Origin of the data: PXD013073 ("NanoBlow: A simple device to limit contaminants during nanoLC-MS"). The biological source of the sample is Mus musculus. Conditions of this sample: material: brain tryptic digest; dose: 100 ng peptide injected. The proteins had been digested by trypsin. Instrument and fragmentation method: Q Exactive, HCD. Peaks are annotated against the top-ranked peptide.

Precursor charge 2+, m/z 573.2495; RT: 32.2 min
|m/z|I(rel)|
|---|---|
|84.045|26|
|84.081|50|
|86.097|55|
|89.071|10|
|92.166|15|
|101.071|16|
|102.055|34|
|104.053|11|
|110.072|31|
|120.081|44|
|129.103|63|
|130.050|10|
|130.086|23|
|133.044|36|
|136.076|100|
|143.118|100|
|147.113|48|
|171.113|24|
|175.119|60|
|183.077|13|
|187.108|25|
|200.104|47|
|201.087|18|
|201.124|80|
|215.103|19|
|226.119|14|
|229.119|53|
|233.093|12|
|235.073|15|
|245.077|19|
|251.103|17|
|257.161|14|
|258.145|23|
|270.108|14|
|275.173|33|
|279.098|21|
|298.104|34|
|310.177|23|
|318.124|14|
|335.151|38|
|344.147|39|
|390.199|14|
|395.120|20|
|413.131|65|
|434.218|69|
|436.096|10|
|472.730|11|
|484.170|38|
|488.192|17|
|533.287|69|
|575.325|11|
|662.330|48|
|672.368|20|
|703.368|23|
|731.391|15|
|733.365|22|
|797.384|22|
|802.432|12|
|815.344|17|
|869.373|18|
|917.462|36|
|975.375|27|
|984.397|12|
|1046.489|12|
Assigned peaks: 533.287 = y4, 434.218 = y3, 413.131 = b4, 175.119 = y1, 662.330 = y5, 335.151 = y2, 484.170 = b5, 133.044 = imm. C(cam), 102.055 = imm. E, 298.104 = b3, 84.045 = a1, 733.365 = y6, 395.120 = b4-H2O, 101.071 = imm. Q, 318.124 = y2-NH3, 270.108 = a3
Match: (pyro)-QGEDAEVVC(cam)R 99%
Mods: cyclisation to pyroglutamate on the N-terminus and carbamidomethylation on C9
Formula: C45H72N14O19S
Error: +2.2 ppm
Matched intensity: 31%
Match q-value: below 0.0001
From protein: Neural cell adhesion molecule 2 (Ncam2, O35136)
Location: 128-137
Protein's organism: Mus musculus
Residues the ladder does not order: Q1-E3
Probably mixed in: VEDVEALDQK, charge 2, m/z 573.29; its peaks: 147.113 = y1, 229.119 = b2, 275.173 = y2, 344.147 = b3, 390.199 = y3, 703.368 = y6, 802.432 = y7, 917.462 = y8